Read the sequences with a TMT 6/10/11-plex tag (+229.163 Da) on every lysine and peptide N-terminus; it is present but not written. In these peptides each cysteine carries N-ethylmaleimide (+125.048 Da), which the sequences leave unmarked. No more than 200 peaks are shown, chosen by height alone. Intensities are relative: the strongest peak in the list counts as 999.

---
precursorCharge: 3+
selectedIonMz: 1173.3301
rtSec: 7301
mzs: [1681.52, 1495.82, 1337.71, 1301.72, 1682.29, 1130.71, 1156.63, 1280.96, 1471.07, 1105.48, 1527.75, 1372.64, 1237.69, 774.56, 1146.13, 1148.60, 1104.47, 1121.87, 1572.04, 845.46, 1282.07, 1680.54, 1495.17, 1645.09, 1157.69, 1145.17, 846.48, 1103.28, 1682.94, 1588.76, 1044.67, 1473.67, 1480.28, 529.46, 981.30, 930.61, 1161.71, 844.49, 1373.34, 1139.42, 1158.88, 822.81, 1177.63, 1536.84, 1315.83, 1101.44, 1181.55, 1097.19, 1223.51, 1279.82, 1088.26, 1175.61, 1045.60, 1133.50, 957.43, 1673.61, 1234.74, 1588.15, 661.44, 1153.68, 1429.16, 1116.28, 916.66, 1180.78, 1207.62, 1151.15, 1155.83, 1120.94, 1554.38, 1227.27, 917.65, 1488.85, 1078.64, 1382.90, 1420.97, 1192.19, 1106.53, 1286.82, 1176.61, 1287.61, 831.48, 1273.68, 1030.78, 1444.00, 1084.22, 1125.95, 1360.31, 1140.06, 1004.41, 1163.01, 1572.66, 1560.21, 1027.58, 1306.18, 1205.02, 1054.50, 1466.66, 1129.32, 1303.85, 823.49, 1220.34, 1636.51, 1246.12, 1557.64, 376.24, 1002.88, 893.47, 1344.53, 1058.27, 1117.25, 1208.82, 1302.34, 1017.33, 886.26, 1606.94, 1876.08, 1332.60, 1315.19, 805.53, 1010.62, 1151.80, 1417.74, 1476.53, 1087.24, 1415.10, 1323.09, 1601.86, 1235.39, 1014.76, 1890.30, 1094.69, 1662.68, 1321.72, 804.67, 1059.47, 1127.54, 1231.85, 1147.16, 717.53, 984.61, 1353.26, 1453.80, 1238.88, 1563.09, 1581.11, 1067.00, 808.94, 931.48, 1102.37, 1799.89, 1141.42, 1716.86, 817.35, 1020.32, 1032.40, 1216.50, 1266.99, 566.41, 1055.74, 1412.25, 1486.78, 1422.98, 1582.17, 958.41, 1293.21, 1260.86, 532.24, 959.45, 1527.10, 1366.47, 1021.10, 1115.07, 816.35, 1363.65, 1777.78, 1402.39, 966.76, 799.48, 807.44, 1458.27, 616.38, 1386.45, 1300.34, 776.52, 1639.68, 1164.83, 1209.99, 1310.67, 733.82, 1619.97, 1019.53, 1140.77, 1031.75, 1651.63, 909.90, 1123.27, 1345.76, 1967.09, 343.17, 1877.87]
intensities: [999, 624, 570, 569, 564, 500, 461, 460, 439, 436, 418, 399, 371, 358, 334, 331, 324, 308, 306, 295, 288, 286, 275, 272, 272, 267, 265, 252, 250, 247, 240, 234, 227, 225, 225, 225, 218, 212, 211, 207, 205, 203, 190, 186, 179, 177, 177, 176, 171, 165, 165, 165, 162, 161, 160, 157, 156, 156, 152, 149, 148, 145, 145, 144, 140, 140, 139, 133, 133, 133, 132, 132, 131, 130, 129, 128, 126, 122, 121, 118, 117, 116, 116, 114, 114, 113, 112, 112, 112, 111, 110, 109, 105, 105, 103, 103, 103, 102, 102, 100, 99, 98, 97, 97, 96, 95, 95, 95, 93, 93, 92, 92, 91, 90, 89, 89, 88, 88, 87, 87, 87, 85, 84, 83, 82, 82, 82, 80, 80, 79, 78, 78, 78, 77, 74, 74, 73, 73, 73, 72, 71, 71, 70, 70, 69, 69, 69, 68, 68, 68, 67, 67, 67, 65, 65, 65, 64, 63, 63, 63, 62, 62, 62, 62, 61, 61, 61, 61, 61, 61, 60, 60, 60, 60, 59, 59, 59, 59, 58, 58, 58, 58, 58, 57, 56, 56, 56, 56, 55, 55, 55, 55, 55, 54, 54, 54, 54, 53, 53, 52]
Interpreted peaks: 376.24 (y_1 +K), 661.44 (y_4 +TLA), 774.56 (y_5 +L), 845.46 (y_6 +A), 916.66 (y_7 +A), 1044.67 (y_8 +Q), 1286.82 (y_10 +EI), 930.61 (y_13++ +SEK), 981.30 (y_14++ +T), 1030.78 (y_15++ +V), 1088.26 (y_16++ +N[Deamidated]), 1207.62 (y_19++ +APA), 1280.96 (y_20++ +F), 1495.17 (y_23++ +SCI), 343.17 (b_1 +L), 616.38 (b_4 +GES), 844.49 (b_5 +C), 957.43 (b_6 +I), 1104.47 (b_7 +F), 1175.61 (b_8 +A), 1557.64 (b_12), 1237.69 (b_18++), 1301.72 (b_19++ +Q), 1372.64 (b_21++ +AA), 1429.16 (b_22++ +L), 1572.04 (b_25++ +TLA), 1027.58 (y_8-NH3), 958.41 (b_6 iso1), 1045.60 (y_8 iso1), 1176.61 (b_8 iso1)
Call: LGESCIFAPAN[Deamidated]VTSEKEIQAALTLAK
Confidence: 0.85
PTMs: deamidation on N11; Calculated monoisotopic mass: 3516.9358 Da; Mass error: +9.3 ppm; Bonds covered: 18 of 25; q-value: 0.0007; Protein match: 3-hydroxyacyl-CoA dehydrogenase type-2 (Hsd17b10, O08756); Protein positions: 54-79; Taxon: Mus musculus; Precursor neutral mass: 3516.968 Da; Order taken from the database: G2-E3, P9-A10, S14-K16, E17-I18, T23-A25

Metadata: Sample origin: Mus musculus. Proteolysis was carried out with trypsin. MS instrument: LTQ Orbitrap Velos | fragmentation: CID. Fragment tolerance: 0.5 m/z.